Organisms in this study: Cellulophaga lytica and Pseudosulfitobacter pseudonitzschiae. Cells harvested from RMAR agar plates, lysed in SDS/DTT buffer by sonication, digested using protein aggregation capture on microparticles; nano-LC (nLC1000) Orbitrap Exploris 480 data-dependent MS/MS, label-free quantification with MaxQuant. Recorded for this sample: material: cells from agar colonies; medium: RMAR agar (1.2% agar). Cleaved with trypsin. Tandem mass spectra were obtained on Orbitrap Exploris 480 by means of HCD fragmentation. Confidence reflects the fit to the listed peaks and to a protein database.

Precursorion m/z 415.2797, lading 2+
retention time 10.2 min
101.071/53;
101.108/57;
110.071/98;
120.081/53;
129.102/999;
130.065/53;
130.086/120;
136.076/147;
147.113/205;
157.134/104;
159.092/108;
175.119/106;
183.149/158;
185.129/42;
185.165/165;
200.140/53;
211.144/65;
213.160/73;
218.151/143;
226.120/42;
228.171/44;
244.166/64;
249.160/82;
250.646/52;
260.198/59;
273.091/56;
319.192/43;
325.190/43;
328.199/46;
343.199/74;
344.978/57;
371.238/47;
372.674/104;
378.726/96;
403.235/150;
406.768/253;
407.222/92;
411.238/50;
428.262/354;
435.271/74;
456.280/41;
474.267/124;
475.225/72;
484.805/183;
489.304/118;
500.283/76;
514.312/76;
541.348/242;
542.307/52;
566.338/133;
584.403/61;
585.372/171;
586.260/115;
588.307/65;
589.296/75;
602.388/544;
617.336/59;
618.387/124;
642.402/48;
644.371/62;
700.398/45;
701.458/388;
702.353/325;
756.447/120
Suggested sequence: KVLTQIK, confident, 99%
Chemical formula: C38H72N10O10
Mass error: +1.9 ppm
Share of listed intensity explained: 38%
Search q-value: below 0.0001
Source protein: Exonuclease RNase T and DNA polymerase III (Celly_0486, F0R9Z2)
Observed mass: 828.545 Da
Identified fragments: [(101.071, "Imm-Q"), (101.108, "a1"), (129.102, "y1-H2O"), (130.086, "y1-NH3"), (147.113, "y1"), (211.144, "b2-NH3"), (228.171, "b2"), (260.198, "y2"), (325.190, "internal-LTQ-H2O"), (343.199, "internal-LTQ"), (406.768, "prec-NH3++"), (456.280, "internal-LTQI"), (489.304, "y4"), (602.388, "y5"), (701.458, "y6")]